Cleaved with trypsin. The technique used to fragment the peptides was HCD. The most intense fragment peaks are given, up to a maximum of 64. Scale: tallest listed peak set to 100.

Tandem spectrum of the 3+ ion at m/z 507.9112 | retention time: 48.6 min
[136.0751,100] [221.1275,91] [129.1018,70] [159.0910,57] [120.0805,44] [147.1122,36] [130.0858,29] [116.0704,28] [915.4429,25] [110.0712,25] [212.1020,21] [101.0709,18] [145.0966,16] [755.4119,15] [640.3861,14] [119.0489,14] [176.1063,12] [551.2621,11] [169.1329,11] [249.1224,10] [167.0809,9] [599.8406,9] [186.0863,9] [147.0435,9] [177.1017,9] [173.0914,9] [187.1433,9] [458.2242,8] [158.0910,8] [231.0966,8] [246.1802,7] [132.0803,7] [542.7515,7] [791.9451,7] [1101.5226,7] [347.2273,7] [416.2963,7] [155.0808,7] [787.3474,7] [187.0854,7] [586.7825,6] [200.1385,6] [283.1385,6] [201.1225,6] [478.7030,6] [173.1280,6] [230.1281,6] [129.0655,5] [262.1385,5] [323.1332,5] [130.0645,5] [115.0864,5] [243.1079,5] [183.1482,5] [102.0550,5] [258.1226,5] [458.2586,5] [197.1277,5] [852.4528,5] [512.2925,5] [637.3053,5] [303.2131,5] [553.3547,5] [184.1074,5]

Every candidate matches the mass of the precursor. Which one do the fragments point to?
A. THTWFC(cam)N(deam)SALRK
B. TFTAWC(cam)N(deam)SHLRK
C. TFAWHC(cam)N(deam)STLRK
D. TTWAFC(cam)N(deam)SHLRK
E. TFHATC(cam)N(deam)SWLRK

Answer: B
Matched b and y ions: 3 for A, 13 for B, 5 for C, 8 for D and 5 for E.

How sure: 90%
Labelled peaks:
| m/z | ion |
|---|---|
| 110.07 | imm. H |
| 120.08 | imm. F |
| 129.10 | y(1)-H2O |
| 130.09 | y(1)-NH3 |
| 145.10 | int TA-CO |
| 147.11 | y(1) |
| 155.08 | int TA-H2O |
| 159.09 | imm. W |
| 173.09 | int TA |
| 200.14 | y(3)-NH3++ |
| 221.13 | a(2) |
| 230.13 | int AW-CO |
| 249.12 | b(2) |
| 258.12 | int AW |
| 303.21 | y(2) |
| 416.30 | y(3) |
| 458.22 | y(7)++ |
| 542.75 | y(8)-NH3++ |
| 551.26 | y(8)++ |
| 553.35 | y(4) |
| 586.78 | y(9)++ |
| 637.31 | y(10)++ |
| 640.39 | y(5) |
| 755.41 | y(6) |
| 915.44 | y(7) |
| 1101.52 | y(8) |